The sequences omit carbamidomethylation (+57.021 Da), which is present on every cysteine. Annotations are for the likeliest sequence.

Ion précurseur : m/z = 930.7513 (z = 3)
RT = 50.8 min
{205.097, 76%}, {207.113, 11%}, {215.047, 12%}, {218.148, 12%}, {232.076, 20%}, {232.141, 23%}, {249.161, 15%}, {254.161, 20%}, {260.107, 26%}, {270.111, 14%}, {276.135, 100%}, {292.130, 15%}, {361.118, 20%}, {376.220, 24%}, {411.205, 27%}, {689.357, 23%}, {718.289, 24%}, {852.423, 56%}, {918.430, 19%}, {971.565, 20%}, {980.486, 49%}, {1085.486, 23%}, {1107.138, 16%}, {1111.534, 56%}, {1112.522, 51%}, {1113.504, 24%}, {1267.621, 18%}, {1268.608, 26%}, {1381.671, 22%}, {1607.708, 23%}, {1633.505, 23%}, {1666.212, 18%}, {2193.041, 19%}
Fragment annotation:
| m/z | ion |
|---|---|
| 218.15 | y2 +AK |
| 376.22 | y4 +GT |
| 689.36 | y7 +NAQ |
| 852.42 | y8 +Y |
| 980.49 | y9 +Q |
| 1111.53 | y10 +M |
| 1267.62 | y12 +GV |
| 232.08 | b2 +AC |
| 361.12 | b3 +E |
Suggested sequence: ACELNDGRGCYNLGVMQYNAQGTAK 90%
Modifications: only the fixed ones
Precursor mass error: +0.0 ppm
Cleavages seen: 9 of 24
Measured neutral mass: 2789.232 Da
Order not fixed by the main ion series: A1-C2, L4-L13, G14-V15, N19-Q21, G22-T23, A24-K25

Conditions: Sample details: organism: Helicobacter pylori. Digestion: trypsin.